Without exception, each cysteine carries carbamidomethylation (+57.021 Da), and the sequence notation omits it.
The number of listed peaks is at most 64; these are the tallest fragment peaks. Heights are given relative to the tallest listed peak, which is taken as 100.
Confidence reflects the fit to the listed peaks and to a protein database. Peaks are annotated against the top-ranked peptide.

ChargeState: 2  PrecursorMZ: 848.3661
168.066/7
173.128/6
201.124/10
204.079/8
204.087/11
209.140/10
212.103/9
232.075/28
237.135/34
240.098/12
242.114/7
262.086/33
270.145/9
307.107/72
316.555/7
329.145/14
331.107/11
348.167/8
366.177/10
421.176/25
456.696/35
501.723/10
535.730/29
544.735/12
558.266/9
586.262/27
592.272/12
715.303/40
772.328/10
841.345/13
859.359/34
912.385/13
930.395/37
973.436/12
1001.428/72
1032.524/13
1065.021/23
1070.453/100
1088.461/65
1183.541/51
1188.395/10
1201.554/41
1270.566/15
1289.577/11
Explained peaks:
307.107 y3 +CAG
237.135 b2 +HV
366.177 b3 +E
586.262 b5 +GY
715.303 b6 +E
772.328 b7 +G
859.359 b8 +S
930.395 b9 +A
1001.428 b10 +A
1088.461 b11 +S
544.735 b11 2+
1201.554 b12 +I
348.167 b3-H2O
841.345 b8-H2O
421.176 b8-H2O 2+
912.385 b9-H2O
456.696 b9-H2O 2+
1070.453 b11-H2O
535.730 b11-H2O 2+
1183.541 b12-H2O
592.272 b12-H2O 2+
1270.566 b13-H2O
209.140 a2
558.266 a5
973.436 a10
173.128 int(SI-CO)
201.124 int(SI)
204.079 int(CA-CO)
232.075 int(CA)
262.086 int(TC)
Candidates:
#1 HVEGYEGSAASISTCAG - 99%
PTMs: only the fixed ones
Molecular formula: C69H106N20O28S
Explained intensity: 85%
Bond coverage: 11 of 16
From protein: Disintegrin and metalloproteinase domain-containing protein 8 (Adam8, Q05910)
Position in protein: 108-124

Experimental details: Protease treatment was omitted before the peptides were measured. Acquisition instrument: Q Exactive.